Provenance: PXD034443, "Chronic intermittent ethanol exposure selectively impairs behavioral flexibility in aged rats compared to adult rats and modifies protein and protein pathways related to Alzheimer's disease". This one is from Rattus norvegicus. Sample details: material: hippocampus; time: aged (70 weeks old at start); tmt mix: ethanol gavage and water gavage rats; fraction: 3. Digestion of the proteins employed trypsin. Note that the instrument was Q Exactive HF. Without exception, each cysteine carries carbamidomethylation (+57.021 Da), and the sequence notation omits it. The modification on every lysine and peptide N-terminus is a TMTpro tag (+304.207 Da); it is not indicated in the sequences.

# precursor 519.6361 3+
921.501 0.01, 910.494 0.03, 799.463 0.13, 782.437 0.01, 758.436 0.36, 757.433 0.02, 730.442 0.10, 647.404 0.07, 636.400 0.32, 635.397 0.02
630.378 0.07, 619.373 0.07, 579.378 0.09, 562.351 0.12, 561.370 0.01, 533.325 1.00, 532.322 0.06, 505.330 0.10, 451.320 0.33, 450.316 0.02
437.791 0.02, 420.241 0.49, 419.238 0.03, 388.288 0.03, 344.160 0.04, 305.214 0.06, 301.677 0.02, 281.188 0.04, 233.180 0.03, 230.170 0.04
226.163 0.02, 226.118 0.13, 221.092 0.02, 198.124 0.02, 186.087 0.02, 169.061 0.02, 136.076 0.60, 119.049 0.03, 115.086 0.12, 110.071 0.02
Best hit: DLPQYGQK
Est. probability: 99%
Modifications: only the fixed ones; Chemical formula: C58[13C]14H115N13[15N]4O20; Precursor mass error: +0.6 ppm; Protein match: Protein SCAI (Scai, A0A8I6GB80); Protein's organism: Rattus norvegicus; Neutral mass: 1555.886 Da; Residues the ladder does not order: none
Assignments: 136.076 (immonium Y), 186.087 (internal GQ), 198.124 (internal PQ-CO), 221.092 (internal YG), 226.118 (internal PQ), 226.163 (y1++), 305.214 (intact tag), 420.241 (b1), 451.320 (y1), 505.330 (a2), 533.325 (b2), 561.370 (y2-H2O), 562.351 (y2-NH3), 579.378 (y2), 619.373 (y3-NH3), 630.378 (b3), 636.400 (y3), 730.442 (a4), 758.436 (b4), 782.437 (y4-NH3), 799.463 (y4), 910.494 (y5-NH3), 921.501 (b5)